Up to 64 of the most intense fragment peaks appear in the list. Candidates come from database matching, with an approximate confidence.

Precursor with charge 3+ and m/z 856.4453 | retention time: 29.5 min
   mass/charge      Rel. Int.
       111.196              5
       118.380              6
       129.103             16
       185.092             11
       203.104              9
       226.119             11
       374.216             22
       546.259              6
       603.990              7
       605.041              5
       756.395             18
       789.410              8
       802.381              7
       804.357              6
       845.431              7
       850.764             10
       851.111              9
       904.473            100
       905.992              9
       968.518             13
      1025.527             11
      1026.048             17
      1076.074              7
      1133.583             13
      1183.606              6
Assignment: TTVDTNKPQAPIILRDEEGDGAAR
Est. probability: 90%
Other contenders: none
Modified residues: none | Chemical formula: C107H179N33O40 | Mass error: +6.0 ppm | Share of listed intensity explained: 70% | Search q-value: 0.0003 | Protein match: Mitochondrial fusion and transport protein UGO1 (UGO1, Q03327) | Protein positions: 150-173 | Neutral mass: 2566.314 Da | Order taken from the database: P8-A10, P11-D16, G19-D20, G21-R24
Assigned peaks:
* 904.473 = y17++
* 374.216 = y4+
* 756.395 = y14++
* 1133.583 = y21++
* 968.518 = y18++
* 185.092 = b2-H2O+
* 1025.527 = y19++
* 226.119 = int(PQ)
* 850.764 = precursor-NH3+++
* 203.104 = b2+
* 1076.074 = y20++
* 546.259 = y6+
* 804.357 = y8+

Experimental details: Organism of origin: Saccharomyces cerevisiae. Conditions of this sample: material: mitochondria; genotype: wild type; method: Orbitrap Exploris 480, DDA positive mode. Enzyme: trypsin. Which fragmentation method? HCD.